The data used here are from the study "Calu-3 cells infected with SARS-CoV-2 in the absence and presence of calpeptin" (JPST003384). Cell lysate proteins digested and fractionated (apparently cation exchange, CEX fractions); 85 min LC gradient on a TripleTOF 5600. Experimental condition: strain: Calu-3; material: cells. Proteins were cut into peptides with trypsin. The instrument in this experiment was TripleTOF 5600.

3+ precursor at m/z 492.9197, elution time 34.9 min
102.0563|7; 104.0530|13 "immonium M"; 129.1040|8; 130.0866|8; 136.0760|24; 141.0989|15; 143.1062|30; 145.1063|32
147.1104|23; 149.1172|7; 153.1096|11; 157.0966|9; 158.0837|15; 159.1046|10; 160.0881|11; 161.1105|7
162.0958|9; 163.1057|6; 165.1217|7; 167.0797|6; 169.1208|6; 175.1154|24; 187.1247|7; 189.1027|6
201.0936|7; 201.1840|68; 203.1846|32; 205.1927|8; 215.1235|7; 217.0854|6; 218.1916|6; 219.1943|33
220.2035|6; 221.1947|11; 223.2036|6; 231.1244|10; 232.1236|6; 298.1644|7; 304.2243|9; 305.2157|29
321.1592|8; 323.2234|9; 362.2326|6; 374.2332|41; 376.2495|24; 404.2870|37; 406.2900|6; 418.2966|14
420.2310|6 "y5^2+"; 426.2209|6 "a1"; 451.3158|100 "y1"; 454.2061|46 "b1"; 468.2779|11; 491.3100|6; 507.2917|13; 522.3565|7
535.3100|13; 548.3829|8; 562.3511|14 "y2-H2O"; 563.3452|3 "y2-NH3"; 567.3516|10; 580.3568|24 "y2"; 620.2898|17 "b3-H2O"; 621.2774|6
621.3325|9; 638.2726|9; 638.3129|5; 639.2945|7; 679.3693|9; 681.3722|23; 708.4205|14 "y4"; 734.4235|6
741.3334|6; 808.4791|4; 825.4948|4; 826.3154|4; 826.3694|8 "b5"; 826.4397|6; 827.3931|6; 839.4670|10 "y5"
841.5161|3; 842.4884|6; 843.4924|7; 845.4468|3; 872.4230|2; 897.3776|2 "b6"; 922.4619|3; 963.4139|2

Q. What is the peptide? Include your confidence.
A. (itraq8)-C(mmts)PSMGAEK(itraq8)
How sure: 0.99

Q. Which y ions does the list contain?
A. y1, y2, y4 and y5.

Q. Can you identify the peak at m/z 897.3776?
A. Assignment for m/z 897.3776: b6, i.e. the first 6 residues (CPSMGA), charge 1+.